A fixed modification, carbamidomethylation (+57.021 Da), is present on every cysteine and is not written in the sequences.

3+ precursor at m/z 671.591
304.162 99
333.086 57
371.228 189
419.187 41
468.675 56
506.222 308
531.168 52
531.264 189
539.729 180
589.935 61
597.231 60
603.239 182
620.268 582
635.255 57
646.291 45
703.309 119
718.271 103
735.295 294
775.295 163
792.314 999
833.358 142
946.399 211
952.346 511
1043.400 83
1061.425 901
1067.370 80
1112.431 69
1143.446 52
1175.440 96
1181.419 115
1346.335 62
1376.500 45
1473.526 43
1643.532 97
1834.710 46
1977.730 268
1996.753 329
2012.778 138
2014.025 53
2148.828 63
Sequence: KLECN[Deamidated]GENDCGDNSDER
Confidence: near certain
Monoisotopic mass: 2011.7484 Da
Matched intensity: 73%
From protein: Complement component C6 (C6, P13671)
Species: Homo sapiens
Identified fragments: 304.162 = y(2), 333.086 = int CN[Deamidated]G, 371.228 = b(3), 419.187 = y(3), 506.222 = y(4), 531.264 = b(4), 603.239 = y(5)-NH3, 620.268 = y(5), 646.291 = b(5), 703.309 = b(6), 718.271 = y(6)-NH3, 735.295 = y(6), 775.295 = y(7)-NH3, 792.314 = y(7), 946.399 = b(8), 952.346 = y(8), 1043.400 = b(9)-H2O, 1061.425 = b(9), 1067.370 = y(9), 1181.419 = y(10), 1376.500 = b(12)-NH3

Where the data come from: Taxonomy: Homo sapiens. Digested with trypsin. Note that the instrument was timsTOF Pro. Peaks come from MaxQuant's processed lists, in which most multiply charged fragments are given as 1+.